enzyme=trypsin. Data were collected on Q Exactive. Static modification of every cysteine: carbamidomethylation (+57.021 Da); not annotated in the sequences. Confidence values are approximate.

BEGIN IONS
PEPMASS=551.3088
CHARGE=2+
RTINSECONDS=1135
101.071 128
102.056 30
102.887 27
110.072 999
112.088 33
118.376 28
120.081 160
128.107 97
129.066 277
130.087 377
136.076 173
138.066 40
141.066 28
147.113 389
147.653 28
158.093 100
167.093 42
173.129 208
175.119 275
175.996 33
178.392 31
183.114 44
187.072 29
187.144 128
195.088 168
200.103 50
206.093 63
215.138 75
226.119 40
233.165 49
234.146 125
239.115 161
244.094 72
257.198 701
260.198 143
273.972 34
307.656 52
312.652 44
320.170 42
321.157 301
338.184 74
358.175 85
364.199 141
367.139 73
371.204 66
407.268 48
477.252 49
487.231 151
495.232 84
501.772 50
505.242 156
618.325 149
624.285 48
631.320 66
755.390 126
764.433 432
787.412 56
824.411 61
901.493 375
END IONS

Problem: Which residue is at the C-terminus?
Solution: Lysine (K)

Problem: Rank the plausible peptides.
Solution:
  VTHGGDKFIK - 0.99

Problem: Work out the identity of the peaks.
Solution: [(110.072, "immonium H"), (120.081, "immonium F"), (130.087, "y_1-NH3"), (147.113, "y_1"), (167.093, "int(HG-CO)"), (173.129, "a_2"), (183.114, "b_2-H2O"), (195.088, "int(HG)"), (239.115, "int(TH)"), (260.198, "y_2"), (320.170, "b_3-H2O"), (338.184, "b_3"), (358.175, "int(GGDK)"), (367.139, "int(HGGD)"), (407.268, "y_3"), (501.772, "y_9++"), (764.433, "y_7"), (824.411, "b_8-H2O"), (901.493, "y_8")]

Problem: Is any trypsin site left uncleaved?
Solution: 1 missed: after K7.

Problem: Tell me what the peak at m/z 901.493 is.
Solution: m/z 901.493 is assigned as y_8, that is, the last 8 residues (HGGDKFIK), charge 1+.

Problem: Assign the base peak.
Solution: m/z 110.072 = immonium H; the immonium ion of histidine.